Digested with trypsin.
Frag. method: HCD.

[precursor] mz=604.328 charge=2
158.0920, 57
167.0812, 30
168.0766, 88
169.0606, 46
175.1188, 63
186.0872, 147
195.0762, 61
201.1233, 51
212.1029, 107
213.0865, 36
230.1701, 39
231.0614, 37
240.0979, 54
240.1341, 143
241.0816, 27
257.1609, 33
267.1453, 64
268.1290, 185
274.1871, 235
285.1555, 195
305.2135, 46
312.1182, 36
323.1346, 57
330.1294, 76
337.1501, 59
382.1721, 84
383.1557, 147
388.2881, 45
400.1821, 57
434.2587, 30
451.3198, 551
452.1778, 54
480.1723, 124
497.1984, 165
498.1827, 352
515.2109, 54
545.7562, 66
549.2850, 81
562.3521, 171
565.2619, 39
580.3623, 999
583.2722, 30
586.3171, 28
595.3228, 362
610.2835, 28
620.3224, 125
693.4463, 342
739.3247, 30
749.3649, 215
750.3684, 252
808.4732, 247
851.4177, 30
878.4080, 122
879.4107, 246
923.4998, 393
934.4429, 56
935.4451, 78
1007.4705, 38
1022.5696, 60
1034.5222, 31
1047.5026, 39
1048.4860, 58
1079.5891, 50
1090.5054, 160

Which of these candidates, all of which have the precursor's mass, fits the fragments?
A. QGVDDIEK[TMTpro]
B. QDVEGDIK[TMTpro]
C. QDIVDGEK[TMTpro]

A, i.e. QGVDDIEK[TMTpro].

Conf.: confident
Assigned peaks: 580.3623 = y2 | 451.3198 = y1 | 923.4998 = y5 | 595.3228 = parent-H2O^2 | 498.1827 = b5-NH3 | 693.4463 = y3 | 808.4732 = y4 | 285.1555 = b3 | 268.1290 = b3-NH3 | 562.3521 = y2-H2O | 497.1984 = b5-H2O | 186.0872 = b2 | 383.1557 = b4-NH3 | 168.0766 = b2-H2O | 382.1721 = b4-H2O | 330.1294 = int(VDD) | 267.1453 = b3-H2O | 1022.5696 = y6 | 400.1821 = b4 | 158.0920 = a2 | 515.2109 = b5 | 1079.5891 = y7 | 305.2135 = intact tag | 169.0606 = b2-NH3 | 231.0614 = int(DD) | 257.1609 = a3 | 739.3247 = b7-H2O | 610.2835 = b6-H2O